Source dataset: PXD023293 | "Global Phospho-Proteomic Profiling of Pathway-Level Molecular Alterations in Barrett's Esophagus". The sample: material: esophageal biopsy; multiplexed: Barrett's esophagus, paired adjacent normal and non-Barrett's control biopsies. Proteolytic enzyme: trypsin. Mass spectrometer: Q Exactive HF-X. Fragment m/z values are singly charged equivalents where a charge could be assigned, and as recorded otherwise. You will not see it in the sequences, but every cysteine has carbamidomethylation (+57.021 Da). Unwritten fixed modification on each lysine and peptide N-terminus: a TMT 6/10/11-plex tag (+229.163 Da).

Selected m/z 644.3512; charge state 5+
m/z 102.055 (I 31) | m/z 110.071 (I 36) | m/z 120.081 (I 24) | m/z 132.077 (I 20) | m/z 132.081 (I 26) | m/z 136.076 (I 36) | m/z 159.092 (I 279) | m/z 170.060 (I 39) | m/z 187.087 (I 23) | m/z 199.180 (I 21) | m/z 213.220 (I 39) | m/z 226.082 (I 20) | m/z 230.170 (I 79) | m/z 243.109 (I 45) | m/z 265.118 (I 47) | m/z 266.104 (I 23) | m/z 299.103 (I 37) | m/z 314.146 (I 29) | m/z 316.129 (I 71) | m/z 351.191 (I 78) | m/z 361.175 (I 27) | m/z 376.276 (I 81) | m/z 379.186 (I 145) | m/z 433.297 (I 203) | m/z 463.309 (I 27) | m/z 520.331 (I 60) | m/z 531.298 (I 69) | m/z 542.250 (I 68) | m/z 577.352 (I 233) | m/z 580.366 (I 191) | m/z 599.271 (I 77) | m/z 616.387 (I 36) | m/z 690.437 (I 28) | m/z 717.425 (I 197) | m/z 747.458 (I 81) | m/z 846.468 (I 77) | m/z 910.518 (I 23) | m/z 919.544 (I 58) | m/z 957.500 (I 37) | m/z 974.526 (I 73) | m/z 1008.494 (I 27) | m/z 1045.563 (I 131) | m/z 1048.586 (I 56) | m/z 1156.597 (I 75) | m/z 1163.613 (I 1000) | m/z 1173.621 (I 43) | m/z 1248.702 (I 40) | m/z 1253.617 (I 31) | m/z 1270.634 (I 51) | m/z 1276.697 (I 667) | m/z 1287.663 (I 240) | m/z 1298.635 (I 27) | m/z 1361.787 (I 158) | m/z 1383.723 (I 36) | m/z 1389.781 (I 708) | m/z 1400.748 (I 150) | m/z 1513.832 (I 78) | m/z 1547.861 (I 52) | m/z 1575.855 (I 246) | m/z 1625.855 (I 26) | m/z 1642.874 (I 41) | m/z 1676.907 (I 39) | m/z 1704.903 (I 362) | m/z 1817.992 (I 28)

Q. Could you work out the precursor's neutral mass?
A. Neutral mass = 5 × (m/z − 1.00728) = 3216.720 Da.

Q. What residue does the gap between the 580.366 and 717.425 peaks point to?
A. gap=137.059; residue=histidine (H); residue mass=137.059

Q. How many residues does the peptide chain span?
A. 22 residues in total.

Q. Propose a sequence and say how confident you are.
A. SMGGKEDLIWELLNQAQEHFGK 99%

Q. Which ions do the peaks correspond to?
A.
102.055 Imm-E
110.071 Imm-H
120.081 Imm-F
159.092 Imm-W
230.170 cleaved tag
243.109 NQ internal
314.146 NQA internal
316.129 WE internal
376.276 y1
433.297 y2
580.366 y3
717.425 y4
846.468 y5
919.544 b5
957.500 y6-NH3
974.526 y6
1045.563 y7
1048.586 b6
1156.597 y8-NH3
1163.613 b7
1173.621 y8
1248.702 a8
1270.634 y9-NH3
1276.697 b8
1287.663 y9
1361.787 a9
1383.723 y10-NH3
1389.781 b9
1400.748 y10
1513.832 y11
1547.861 a10
1575.855 b10
1625.855 y12-NH3
1642.874 y12
1676.907 a11
1704.903 b11
1817.992 b12

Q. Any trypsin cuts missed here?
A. Missed cleavage count: 1; located after K5.